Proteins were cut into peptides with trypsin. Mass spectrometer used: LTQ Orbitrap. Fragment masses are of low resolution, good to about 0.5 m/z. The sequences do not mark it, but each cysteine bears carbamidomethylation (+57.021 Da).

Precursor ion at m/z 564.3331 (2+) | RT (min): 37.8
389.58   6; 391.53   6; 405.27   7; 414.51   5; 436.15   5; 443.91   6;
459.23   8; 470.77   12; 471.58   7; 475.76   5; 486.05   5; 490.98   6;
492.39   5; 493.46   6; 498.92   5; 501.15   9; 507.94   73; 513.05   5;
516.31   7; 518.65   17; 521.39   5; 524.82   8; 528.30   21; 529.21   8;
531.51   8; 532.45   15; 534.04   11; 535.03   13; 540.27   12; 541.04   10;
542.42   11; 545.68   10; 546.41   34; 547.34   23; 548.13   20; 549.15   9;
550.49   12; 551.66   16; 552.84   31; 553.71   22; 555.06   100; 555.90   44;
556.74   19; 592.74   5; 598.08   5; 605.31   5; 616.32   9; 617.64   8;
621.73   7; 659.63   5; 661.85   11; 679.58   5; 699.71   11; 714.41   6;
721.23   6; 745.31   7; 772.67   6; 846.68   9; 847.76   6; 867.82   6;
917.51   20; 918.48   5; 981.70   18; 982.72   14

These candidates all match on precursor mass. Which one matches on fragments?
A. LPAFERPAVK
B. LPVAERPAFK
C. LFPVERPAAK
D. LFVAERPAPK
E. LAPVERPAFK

Candidate A.

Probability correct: 98%
Fragment assignments:
| m/z | ion |
|---|---|
| 555.06 | precursor-H2O++ |
| 507.94 | y9++ |
| 917.51 | y8 |
| 981.70 | b9 |
| 982.72 | b9 isotope |
| 540.27 | b5-H2O |
| 699.71 | y6 |
| 846.68 | y7 |
| 714.41 | b6 |
| 918.48 | y8 isotope |
| 414.51 | y4 |